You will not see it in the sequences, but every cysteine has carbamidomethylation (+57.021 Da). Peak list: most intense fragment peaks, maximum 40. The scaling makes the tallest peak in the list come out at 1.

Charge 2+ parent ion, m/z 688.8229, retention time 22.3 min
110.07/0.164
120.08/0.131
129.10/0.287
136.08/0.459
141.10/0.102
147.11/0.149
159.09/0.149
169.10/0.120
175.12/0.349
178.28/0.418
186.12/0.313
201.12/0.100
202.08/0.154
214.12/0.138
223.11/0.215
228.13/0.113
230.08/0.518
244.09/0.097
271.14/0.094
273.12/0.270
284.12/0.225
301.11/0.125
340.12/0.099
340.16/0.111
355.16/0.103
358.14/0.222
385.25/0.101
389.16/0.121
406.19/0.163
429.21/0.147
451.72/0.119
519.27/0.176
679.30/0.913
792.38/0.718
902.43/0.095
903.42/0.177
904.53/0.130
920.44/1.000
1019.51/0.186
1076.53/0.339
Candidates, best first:
1) GGDAGVQICLACR - 99%
Mods: only the fixed ones
Molecular formula: C54H93N19O19S2
Precursor error: -1.7 ppm
Intensity explained: 60%
Backbone bonds with an ion: 9 of 12
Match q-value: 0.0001
From protein: Dickkopf-related protein 1 (DKK1, O94907)
Residues: 103-115
Measured neutral mass: 1375.631 Da
Assignments: y1 = 175.12, a3 = 202.08, int VQ = 228.13, b3 = 230.08, int GDA = 244.09, a4 = 273.12, b4 = 301.11, b5-H2O = 340.12, b5 = 358.14, y3-NH3 = 389.16, y3 = 406.19, y4 = 519.27, y5 = 679.30, y6 = 792.38, y7-NH3 = 903.42, y7 = 920.44, y8 = 1019.51, y9 = 1076.53

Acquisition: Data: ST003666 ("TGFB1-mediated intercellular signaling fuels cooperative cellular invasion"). The analysed material came from Homo sapiens. Sample details: material: conditioned medium; strain: leader subpopulation. Digest: trypsin. Instrument: Thermo Orbitrap Fusion Lumos Tribrid; fragmentation: HCD.